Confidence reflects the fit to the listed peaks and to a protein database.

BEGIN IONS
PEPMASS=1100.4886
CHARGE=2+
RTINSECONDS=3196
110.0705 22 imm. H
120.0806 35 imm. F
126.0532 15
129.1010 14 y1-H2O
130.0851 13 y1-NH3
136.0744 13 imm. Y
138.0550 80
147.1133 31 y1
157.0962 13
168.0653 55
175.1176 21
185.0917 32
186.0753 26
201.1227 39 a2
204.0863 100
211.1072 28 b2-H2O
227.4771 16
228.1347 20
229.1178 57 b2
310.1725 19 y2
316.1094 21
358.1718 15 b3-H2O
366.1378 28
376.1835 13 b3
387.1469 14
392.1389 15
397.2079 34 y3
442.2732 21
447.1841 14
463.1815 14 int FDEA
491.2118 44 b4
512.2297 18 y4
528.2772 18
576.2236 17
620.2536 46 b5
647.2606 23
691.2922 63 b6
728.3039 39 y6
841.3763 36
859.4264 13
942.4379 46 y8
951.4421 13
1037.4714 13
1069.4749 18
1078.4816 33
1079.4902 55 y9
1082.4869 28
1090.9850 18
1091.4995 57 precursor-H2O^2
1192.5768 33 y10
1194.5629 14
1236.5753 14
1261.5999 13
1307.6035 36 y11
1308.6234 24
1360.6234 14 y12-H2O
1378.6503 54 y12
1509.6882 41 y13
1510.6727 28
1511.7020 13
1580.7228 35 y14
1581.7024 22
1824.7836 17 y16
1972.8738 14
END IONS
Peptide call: (+26.02)-TTFDEAMADLHTLSEDSYK (90%)
Matched intensity: 52%
Bonds covered: 15 of 18
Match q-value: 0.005
From protein: 14-3-3 protein sigma (SFN, Q0VC36)
Taxon: Bos taurus
Observed mass: 2198.963 Da

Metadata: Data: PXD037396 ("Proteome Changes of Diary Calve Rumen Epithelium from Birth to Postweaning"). The material is from Bos taurus. The sample: strain: Holstein; material: rumen epithelium. Enzymatic digestion was performed using trypsin. For these measurements the instrument was Q Exactive HF and fragmentation was done by HCD.